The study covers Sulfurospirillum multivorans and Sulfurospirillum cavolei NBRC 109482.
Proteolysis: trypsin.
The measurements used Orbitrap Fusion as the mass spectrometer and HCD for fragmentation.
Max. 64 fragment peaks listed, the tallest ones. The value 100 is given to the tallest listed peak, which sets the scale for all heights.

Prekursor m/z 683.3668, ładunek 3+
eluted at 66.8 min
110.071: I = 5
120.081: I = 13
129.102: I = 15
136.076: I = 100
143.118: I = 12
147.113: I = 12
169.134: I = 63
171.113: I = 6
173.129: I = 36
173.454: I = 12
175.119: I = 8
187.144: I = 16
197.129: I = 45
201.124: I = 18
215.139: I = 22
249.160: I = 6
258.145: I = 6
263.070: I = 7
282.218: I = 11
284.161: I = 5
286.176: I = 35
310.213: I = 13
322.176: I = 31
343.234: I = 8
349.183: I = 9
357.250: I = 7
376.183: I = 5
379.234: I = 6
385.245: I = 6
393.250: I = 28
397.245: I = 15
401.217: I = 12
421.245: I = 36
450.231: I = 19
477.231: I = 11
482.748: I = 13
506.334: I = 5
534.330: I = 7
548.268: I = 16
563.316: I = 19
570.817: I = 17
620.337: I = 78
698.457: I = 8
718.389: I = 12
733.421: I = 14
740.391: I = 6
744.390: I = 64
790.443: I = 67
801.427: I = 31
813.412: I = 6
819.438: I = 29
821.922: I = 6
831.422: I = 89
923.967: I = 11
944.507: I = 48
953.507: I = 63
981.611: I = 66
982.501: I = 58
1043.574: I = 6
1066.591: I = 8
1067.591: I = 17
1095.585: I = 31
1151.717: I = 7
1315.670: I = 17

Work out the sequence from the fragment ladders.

Precursor neutral mass is 2047.079 Da (m/z 683.3668, charge state 3+).

With water plus a proton (19.018) as the starting point, the y ladder from the C-terminus reads:
y1 175.119: +156.101 = R
y3 349.183: +174.064 = perhaps S + S
y4 450.231: +101.048 = T
y5 563.316: +113.085 = L/I
y6 620.337: +57.021 = G
y7 733.421: +113.084 = L/I
y8 790.443: +57.022 = G
y9 953.507: +163.064 = Y
y10 1066.591: +113.084 = L/I
Difference between MH+ and the last y ion: 981.49 = residues left unassigned

Stepping through the b ions from the N-terminus, beginning from a proton (1.007):
b(n) 718.389: +717.382 = residues left unassigned
b(n) 819.438: +101.049 = T
b(n) 982.501: +163.063 = Y
b(n) 1095.585: +113.084 = L/I
b(n) 1315.670: +220.085 = a mass that would fit G + Y

Partial sequence: [gap 717.382]TYLYGLGLT[gap 174.064]R. L = Leu or Ile.

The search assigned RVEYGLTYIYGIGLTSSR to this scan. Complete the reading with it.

717.382 Da is RVEYGL, whose residues add up to 717.381.
174.064 Da is SS, whose residues add up to 174.064.
The whole peptide comes to 2047.074 Da, against 2047.079 measured.

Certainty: firm
Explained peaks: 120.081 -> b(2)-NH3(2+), 136.076 -> imm(Y), 143.118 -> internal GL-CO, 171.113 -> internal GL, 175.119 -> y(1), 349.183 -> y(3), 401.217 -> b(7)-H2O(2+), 450.231 -> y(4), 482.748 -> b(8)-H2O(2+), 563.316 -> y(5), 620.337 -> y(6), 718.389 -> b(6), 733.421 -> y(7), 790.443 -> y(8), 801.427 -> b(7)-H2O, 819.438 -> b(7), 953.507 -> y(9), 982.501 -> b(8), 1066.591 -> y(10), 1067.591 -> a(9), 1095.585 -> b(9), 1315.670 -> b(11)
Looks chimeric with: TIAVPSVPVTLLR [z=2] - 215.139 -> b(2), 286.176 -> b(3), 385.245 -> b(4), 698.457 -> y(6), 981.611 -> y(9), 1151.717 -> y(11)